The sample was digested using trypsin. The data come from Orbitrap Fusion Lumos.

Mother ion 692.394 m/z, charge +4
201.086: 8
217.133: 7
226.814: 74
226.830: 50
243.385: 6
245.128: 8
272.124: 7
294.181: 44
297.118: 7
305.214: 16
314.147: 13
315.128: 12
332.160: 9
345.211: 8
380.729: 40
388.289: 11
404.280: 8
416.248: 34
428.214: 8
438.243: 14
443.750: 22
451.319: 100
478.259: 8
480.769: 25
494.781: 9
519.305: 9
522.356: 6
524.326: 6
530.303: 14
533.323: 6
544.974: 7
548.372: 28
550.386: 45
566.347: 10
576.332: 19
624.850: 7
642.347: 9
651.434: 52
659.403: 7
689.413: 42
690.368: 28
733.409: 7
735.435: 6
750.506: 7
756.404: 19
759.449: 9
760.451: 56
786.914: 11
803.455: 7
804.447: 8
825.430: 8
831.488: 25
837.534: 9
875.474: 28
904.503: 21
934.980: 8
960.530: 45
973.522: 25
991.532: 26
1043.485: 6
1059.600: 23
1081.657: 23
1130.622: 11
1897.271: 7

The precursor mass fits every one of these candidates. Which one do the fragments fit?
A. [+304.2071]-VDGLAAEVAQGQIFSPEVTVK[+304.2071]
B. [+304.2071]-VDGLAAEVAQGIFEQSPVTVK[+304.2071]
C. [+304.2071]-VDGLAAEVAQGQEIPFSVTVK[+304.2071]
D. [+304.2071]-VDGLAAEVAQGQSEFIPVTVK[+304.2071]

C
The b and y ions that match come to 13 for A, 13 for B, 15 for C and 13 for D.

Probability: 99%
Ions assigned: 272.12 is int AAE; 297.12 is int GQE-H2O; 305.21 is intact tag; 314.15 is int QGQ; 315.13 is int GQE; 332.16 is int PFS; 404.28 is b1; 428.21 is int EVAQ; 451.32 is y1; 519.31 is b2; 550.39 is y2; 576.33 is b3; 651.43 is y3; 689.41 is b4; 750.51 is y4; 760.45 is b5; 831.49 is b6; 837.53 is y5; 960.53 is b7; 1059.60 is b8; 1081.66 is y7; 1130.62 is b9